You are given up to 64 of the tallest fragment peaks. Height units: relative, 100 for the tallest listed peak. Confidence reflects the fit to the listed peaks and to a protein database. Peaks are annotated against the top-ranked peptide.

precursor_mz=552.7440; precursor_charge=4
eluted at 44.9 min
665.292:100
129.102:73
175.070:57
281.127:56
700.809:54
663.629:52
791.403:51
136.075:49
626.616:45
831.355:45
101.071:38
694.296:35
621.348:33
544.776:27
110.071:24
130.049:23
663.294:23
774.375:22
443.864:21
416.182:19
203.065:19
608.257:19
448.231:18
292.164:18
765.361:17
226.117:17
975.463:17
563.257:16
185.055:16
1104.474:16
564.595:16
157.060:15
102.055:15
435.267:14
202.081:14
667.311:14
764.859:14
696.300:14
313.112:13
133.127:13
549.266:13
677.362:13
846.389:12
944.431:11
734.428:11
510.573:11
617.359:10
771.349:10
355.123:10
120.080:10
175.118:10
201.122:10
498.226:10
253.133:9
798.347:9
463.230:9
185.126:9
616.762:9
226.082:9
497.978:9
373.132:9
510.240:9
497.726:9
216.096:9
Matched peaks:
y1	175.118
y3	448.231
y4	563.257
y5	694.296
y6	831.355
y6^2	416.182
y7	944.431
y9^2	616.762
y10^2	665.292
y10^3	443.864
y11^2	700.809
y12^2	764.859
y12^3	510.240
y13^2	846.389
y13^3	564.595
y15^3	626.616
b2	203.065
y9-NH3^2	608.257
b2-H2O	185.055
b3-H2O	313.112
a2	175.070
p^2	1104.474
int(SQ)	216.096
int(PQ)	226.117
int(YK)	292.164
imm(Q)	101.071
imm(E)	102.055
imm(H)	110.071
imm(Y)	136.075
y12^3 13C	510.573
y12^2 13C	765.361
Call: DSQGEYKAPQC[Carbamidomethyl]IHMDC[Carbamidomethyl]LR
Match confidence: 0.99
Modified residues: carbamidomethylation on C11 and carbamidomethylation on C16; Chemical formula: C90H142N28O31S3; Theoretical neutral mass: 2206.9558 Da; Precursor error: -4.0 ppm; Matched intensity: 55%; Species: Homo sapiens; Observed mass: 2206.947 Da

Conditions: Material from Homo sapiens was analysed. The protease here was trypsin. Fragmentation: HCD.